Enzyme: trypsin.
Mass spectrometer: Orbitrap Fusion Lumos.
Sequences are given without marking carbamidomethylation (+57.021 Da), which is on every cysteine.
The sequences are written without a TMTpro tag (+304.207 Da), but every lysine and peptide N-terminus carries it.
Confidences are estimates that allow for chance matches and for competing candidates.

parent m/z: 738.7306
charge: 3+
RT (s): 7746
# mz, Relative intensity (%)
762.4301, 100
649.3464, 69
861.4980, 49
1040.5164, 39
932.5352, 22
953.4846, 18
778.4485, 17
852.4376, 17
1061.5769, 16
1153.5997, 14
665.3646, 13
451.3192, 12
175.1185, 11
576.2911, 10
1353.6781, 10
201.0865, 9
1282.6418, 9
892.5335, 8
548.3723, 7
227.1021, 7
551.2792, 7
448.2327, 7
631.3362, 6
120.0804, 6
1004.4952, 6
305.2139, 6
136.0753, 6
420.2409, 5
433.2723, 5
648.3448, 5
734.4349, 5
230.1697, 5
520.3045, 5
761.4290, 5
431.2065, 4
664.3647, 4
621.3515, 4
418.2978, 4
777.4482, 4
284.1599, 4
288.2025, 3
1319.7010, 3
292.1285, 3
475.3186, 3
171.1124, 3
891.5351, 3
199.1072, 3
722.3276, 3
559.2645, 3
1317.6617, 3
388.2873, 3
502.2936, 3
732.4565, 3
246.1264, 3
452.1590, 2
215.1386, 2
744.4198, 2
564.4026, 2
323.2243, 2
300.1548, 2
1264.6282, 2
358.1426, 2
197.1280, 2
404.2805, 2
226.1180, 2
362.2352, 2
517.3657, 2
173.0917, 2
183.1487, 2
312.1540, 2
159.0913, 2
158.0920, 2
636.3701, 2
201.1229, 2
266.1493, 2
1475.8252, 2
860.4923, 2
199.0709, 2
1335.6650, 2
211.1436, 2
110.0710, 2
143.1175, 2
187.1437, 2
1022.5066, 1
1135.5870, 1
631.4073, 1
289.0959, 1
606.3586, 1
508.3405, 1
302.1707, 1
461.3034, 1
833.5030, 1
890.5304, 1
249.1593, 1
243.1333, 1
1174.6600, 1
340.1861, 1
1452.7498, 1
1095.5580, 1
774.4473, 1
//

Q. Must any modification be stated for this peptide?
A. The answer is no.

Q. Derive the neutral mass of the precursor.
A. It comes to 2213.170 Da, via (m/z − 1.00728) × 3.

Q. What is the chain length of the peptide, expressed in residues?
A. Its length is 17 residues.

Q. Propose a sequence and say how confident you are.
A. GASELVAELSTLYQCIR (prob. 99%)

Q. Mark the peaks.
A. b5 762.4301, b4 649.3464, b6 861.4980, y8 1040.5164, b7 932.5352, y7 953.4846, y6 852.4376, b8 1061.5769, y9 1153.5997, y1 175.1185, y4 576.2911, y11 1353.6781, internal AE 201.0865, y10 1282.6418, y3 448.2327, b4-H2O 631.3362, whole tag 305.2139, immonium Y 136.0753, b2 433.2723, a5 734.4349, b3 520.3045, y3-NH3 431.2065, a4 621.3515, internal LST-H2O 284.1599, y2 288.2025, internal YQ 292.1285, internal VA 171.1124, y5-NH3 722.3276, y4-NH3 559.2645, b3-H2O 502.2936, internal YQC 452.1590, internal TL 215.1386, b5-H2O 744.4198, internal VAE 300.1548, y10-H2O 1264.6282, internal TL-H2O 197.1280, b1 362.2352, internal AE-CO 173.0917, y1-NH3 158.0920, internal LS 201.1229, b12 1475.8252, y11-H2O 1335.6650, internal VA-CO 143.1175, internal TL-CO 187.1437, y8-H2O 1022.5066, y9-H2O 1135.5870, internal QC 289.0959, internal LST 302.1707, a6 833.5030, internal EL 243.1333, b9 1174.6600, y12 1452.7498

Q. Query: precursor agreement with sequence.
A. The calculated m/z comes out at 738.7302, for an error of +0.6 ppm.

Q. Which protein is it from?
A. Negative elongation factor D (Nelfcd, Q922L6), residues 404 to 420.